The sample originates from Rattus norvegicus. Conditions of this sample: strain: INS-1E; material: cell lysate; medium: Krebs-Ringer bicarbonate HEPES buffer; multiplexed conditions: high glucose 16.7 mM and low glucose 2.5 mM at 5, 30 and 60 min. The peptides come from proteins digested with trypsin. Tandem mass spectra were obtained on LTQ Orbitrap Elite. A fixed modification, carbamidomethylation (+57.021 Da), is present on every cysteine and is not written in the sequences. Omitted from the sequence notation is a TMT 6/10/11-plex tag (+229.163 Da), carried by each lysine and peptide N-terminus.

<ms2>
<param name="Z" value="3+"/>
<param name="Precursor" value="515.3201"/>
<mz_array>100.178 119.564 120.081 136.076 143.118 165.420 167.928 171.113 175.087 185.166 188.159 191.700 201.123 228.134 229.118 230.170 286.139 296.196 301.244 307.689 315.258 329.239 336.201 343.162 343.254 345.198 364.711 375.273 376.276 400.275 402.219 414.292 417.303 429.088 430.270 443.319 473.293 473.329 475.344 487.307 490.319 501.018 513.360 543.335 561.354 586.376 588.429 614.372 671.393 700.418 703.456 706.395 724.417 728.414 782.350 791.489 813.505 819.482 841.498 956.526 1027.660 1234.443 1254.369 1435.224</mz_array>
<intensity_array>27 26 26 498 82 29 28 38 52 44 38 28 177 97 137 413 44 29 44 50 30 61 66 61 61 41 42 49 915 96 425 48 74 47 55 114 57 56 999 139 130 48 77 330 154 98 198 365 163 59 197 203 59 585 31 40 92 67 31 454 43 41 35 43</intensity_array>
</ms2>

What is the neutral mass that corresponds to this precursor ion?
Subtract 1.00728 from the m/z and multiply the result by 3: 1542.938 Da.

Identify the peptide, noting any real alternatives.
GDLVGGLDIVK 0.99

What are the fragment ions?
| m/z | ion |
|---|---|
| 143.12 | internal GL-28 |
| 171.11 | internal GL |
| 201.12 | internal DL-28 |
| 228.13 | internal GGL |
| 229.12 | internal DL |
| 230.17 | intact tag |
| 286.14 | internal GLD |
| 343.16 | internal GGLD |
| 376.28 | y1 |
| 402.22 | b2 |
| 475.34 | y2 |
| 487.31 | a3 |
| 586.38 | a4 |
| 588.43 | y3 |
| 614.37 | b4 |
| 671.39 | b5 |
| 700.42 | a6 |
| 703.46 | y4 |
| 728.41 | b6 |
| 813.51 | a7 |
| 841.50 | b7 |
| 956.53 | b8 |

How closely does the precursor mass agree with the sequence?
The calculated value is m/z 515.3202, and the resulting error is -0.1 ppm.

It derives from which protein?
Glutaredoxin-3 (Glrx3, Q9JLZ1), residues 311 to 321.